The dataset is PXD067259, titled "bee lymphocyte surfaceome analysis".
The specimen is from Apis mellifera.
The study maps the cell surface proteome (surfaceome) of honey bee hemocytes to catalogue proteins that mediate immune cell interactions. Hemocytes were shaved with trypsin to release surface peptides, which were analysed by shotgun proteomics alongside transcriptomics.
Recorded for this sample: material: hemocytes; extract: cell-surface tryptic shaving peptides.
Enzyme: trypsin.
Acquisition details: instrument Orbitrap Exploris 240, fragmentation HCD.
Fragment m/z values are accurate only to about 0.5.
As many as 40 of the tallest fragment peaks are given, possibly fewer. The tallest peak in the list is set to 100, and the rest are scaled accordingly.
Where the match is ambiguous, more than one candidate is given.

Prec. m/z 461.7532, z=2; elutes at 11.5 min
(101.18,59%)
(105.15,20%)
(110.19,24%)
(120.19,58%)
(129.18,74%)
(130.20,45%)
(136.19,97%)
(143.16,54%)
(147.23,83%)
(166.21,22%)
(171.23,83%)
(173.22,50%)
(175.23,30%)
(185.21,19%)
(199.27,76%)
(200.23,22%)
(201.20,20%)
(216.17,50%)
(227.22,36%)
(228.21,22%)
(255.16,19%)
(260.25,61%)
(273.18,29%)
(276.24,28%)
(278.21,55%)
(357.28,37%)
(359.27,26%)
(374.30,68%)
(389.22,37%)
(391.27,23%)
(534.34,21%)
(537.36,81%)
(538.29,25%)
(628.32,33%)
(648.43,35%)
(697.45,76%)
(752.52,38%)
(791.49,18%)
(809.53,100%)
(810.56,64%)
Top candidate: LGSQYNLK [0.99]
PTMs: none | Molecular formula: C41H67N11O13 | Precursor mass error: -0.1 ppm | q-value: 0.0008 | From protein: 3-ketoacyl-CoA thiolase, mitochondrial (408291, A0A7M7R2I6) | Position in protein: 170-177 | Taxon: Apis mellifera | Measured neutral mass: 921.492 Da | Order taken from the database: S3-Q4
Marked peaks: y1-H2O+ at 129.18, imm(Y) at 136.19, a2+ at 143.16, y1+ at 147.23, b2+ at 171.23, y2+ at 260.25, y3+ at 374.30, y4+ at 537.36, y4+ isotope at 538.29, y6+ at 752.52, y7-H2O+ at 791.49, y7+ at 809.53, y7+ isotope at 810.56